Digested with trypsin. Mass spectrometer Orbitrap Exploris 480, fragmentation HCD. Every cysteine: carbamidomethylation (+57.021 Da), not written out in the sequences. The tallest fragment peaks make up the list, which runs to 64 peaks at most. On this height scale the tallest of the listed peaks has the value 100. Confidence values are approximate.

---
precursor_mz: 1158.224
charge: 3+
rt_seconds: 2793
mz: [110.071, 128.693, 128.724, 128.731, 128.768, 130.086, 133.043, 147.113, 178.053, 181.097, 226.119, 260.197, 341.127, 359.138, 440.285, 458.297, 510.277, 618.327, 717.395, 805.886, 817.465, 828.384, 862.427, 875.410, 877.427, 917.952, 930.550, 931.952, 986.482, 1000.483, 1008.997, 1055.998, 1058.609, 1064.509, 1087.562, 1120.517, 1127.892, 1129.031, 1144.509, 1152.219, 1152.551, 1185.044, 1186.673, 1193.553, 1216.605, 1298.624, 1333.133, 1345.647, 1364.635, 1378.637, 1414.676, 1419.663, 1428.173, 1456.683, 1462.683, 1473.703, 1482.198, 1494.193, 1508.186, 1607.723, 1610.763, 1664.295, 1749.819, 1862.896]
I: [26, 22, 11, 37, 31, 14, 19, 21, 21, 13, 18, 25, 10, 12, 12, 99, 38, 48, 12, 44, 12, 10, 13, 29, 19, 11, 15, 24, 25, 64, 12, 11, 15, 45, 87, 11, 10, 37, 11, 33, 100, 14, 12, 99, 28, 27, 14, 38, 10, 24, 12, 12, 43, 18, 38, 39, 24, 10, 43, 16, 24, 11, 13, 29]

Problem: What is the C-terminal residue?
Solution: Lysine (K)

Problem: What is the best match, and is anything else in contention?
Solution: PQQRPPLLQQCCNELHQEEPLCVCPTLK
Estimated confidence: 99%

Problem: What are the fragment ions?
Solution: 147.113 = y_1; 260.197 = y_2; 458.297 = y_4; 618.327 = y_5; 717.395 = y_6; 877.427 = y_7; 1087.562 = y_9; 1216.605 = y_10; 1345.647 = y_11; 1473.703 = y_12; 1610.763 = y_13; 805.886 = y_13++; 862.427 = y_14++; 1482.198 = y_24++; 226.119 = b_2; 510.277 = b_4; 817.465 = b_7; 930.550 = b_8; 1058.609 = b_9; 1186.673 = b_10; 1749.819 = b_14; 875.410 = b_14++; 1862.896 = b_15; 931.952 = b_15++; 1000.483 = b_16++; 1064.509 = b_17++; 1129.031 = b_18++; 1193.553 = b_19++; 1298.624 = b_21++; 1378.637 = b_22++; 1428.173 = b_23++; 1508.186 = b_24++; 130.086 = y_1-NH3; 440.285 = y_4-H2O; 1456.683 = y_12-NH3; 917.952 = y_15-H2O++; 1055.998 = b_17-NH3++; 1120.517 = b_18-NH3++; 1185.044 = b_19-NH3++; 1419.663 = b_23-NH3++; 1152.219 = precursor-H2O+++; 1152.551 = precursor-NH3+++; 341.127 = int CPT-H2O; 359.138 = int CPT; 110.071 = Imm-H; 133.043 = Imm-C(cam)